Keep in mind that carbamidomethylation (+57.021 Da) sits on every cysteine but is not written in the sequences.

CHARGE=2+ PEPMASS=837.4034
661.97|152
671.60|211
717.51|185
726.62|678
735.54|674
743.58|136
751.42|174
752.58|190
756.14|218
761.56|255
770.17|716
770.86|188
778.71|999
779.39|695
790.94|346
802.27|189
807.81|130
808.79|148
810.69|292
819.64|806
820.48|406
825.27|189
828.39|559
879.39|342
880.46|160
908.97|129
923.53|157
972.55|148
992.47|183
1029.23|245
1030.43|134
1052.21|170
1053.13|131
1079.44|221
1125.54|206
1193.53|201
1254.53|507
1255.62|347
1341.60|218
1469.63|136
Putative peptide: GLYFNSLKDSESQSV
Match probability: 99%
Chemical formula: C73H112N18O27
Share of listed intensity explained: 38%
Cleavages seen: 11 of 14
Neutral mass: 1672.792 Da
Stretches of unproven order: Y3-F4, D9-S10, S14-V15
Peak annotations: y12-H2O++ (661.97); b13++ (735.54); y7 (751.42); y13++ (752.58); y14++ (808.79); p-H2O++ (828.39); y8 (879.39); y8 iso1 (880.46); b8 (923.53); y9 (992.47); y10 (1079.44); b10 (1125.54); y11 (1193.53); b11 (1254.53); b11 iso1 (1255.62); b12 (1341.60); b13 (1469.63)

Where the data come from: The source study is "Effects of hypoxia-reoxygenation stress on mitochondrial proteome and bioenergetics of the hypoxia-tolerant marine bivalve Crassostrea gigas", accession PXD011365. The sample derives from Magallana gigas. The proteins were cleaved with trypsin. Expect fragment mass errors of up to 0.5 m/z.